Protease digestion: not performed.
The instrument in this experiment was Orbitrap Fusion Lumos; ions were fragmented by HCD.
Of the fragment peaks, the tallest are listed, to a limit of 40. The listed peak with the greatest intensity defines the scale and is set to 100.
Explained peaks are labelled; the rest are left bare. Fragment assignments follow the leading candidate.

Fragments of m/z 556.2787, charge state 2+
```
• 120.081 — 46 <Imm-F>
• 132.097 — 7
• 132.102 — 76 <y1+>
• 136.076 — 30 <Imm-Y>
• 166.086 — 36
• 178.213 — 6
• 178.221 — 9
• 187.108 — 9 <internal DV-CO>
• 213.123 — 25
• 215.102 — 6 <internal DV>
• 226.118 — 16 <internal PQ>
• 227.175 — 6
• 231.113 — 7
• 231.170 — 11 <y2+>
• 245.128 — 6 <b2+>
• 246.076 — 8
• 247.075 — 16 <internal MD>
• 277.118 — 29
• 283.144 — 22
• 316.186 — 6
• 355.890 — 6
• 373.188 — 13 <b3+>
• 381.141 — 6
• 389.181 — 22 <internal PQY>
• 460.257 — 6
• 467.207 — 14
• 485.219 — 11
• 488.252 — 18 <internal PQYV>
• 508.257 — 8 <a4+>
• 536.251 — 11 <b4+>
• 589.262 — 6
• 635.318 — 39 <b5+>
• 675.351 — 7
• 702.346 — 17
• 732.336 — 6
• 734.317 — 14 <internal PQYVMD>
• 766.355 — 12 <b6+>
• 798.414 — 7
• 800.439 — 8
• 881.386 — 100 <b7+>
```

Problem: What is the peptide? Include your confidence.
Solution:
1) FPQYVMDVL (confidence 0.99)

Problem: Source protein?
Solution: Probable ATP-dependent RNA helicase DDX17 (DDX17, Q92841), residues 178 to 186.

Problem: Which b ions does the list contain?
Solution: b2, b3, b4, b5, b6 and b7.